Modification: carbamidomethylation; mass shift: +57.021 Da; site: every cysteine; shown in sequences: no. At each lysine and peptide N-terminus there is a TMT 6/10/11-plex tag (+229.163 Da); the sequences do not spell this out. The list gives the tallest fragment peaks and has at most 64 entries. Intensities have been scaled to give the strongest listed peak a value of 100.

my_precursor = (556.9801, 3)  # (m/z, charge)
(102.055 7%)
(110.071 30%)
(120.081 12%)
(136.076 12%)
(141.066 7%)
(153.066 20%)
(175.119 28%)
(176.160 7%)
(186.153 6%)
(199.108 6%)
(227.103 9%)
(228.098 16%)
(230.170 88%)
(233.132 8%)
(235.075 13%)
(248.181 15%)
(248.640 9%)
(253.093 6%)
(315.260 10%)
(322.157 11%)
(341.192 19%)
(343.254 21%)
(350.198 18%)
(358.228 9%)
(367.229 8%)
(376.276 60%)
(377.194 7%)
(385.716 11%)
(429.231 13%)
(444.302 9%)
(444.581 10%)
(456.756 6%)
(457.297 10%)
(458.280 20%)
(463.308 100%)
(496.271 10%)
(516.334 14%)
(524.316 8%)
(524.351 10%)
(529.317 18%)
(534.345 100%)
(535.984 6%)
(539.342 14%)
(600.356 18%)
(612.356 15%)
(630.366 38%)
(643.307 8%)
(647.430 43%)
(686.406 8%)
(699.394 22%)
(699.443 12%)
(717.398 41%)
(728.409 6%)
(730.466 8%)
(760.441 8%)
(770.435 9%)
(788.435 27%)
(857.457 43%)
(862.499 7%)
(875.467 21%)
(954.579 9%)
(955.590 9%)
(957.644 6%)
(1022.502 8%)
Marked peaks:
y1 +K: 376.276
y2 +S: 463.308
y3 +A: 534.345
y4 +L: 647.430
b1 +I: 343.254
b2 +D: 458.280
b3 +A: 529.317
b4 +T: 630.366
b5 +S: 717.398
b6 +A: 788.435
b7 +S: 875.467
b8 +M[Oxidation]: 1022.502
y3-H2O: 516.334
y5-CH4SO: 730.466
b4-H2O: 612.356
b5-H2O: 699.394
b7-H2O: 857.457
a1: 315.260
a6: 760.441
SM[Oxidation] internal: 235.075
whole tag: 230.170
Assignment: IDATSASM[Oxidation]LASK (confidence 99%)
Precursor error: +0.9 ppm | Cleavages seen: 11 of 11 | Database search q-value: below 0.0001 | Neutral mass: 1667.918 Da

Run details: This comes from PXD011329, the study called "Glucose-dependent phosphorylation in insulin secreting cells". The sample analysed here came from Rattus norvegicus. The digestion used trypsin. Instrument | LTQ Orbitrap Elite.